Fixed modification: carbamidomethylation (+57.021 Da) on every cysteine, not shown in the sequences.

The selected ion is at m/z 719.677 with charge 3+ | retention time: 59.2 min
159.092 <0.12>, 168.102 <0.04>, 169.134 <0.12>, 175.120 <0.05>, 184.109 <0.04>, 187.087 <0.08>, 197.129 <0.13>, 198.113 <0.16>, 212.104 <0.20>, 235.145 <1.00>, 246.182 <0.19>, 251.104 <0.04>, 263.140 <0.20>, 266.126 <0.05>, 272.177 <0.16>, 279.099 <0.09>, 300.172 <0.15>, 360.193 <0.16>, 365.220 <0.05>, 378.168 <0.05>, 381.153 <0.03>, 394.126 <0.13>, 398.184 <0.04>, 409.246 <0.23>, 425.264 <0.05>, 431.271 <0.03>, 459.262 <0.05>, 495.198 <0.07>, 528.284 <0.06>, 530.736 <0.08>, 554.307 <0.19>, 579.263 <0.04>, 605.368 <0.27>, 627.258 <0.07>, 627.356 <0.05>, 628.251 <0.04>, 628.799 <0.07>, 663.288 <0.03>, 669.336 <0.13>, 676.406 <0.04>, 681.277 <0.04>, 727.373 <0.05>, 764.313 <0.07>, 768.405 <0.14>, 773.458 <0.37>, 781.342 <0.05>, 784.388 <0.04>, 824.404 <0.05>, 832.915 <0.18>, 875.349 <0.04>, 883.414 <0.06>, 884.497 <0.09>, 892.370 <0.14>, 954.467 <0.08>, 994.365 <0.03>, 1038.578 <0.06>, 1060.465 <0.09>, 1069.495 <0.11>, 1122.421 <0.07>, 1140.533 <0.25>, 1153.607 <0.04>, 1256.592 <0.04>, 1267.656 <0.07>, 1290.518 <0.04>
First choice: VYDDPNWNDHQPAPVYVK
Confidence: almost certain
Molecular formula: C99H137N25O30
Theoretical neutral mass: 2155.9963 Da
Explained intensity: 65%
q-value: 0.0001
Observed mass: 2156.009 Da
Stretches of unproven order: V1-Y2, H10-Q11, P14-V15, V17-K18
Marked peaks:
235.15 → a2
773.46 → y7
605.37 → y5
409.25 → y3
263.14 → b2
212.10 → int. PN
246.18 → y2
832.92 → y14²⁺
360.19 → int. PVY
394.13 → int. YDD
197.13 → int. PV
159.09 → Imm-W
169.13 → int. PV-CO
279.10 → int. YD
884.50 → y8-NH3
627.26 → int. PNWND
495.20 → int. NDHQ
1267.66 → y11
764.31 → int. PNWNDH
528.28 → int. PAPVY
1038.58 → y9
378.17 → b3
459.26 → int. PVYV
365.22 → int. PAPV
627.36 → int. PAPVYV
266.13 → int. HQ
727.37 → y12²⁺
824.40 → y14-NH3²⁺
251.10 → int. YD-CO
398.18 → int. PNW
1153.61 → y10
784.39 → y13²⁺
676.41 → y6
184.11 → int. PN-CO
381.15 → int. DHQ

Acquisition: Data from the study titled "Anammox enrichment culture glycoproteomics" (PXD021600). Organisms in this study: Candidatus Kuenenia stuttgartensis and Candidatus Brocadia sapporoensis. Bead-beating lysis, TCA precipitation, reduction/alkylation, trypsin digestion, HLB desalting, optional ZIC glycopeptide enrichment or in-gel digestion; nanoLC C18 on Q Exactive Plus, DDA top10 (MS2 17K or 140K resolution). Sample details: material: enrichment culture biomass. Proteins were subjected to digestion with trypsin. Precursor fragmentation: HCD.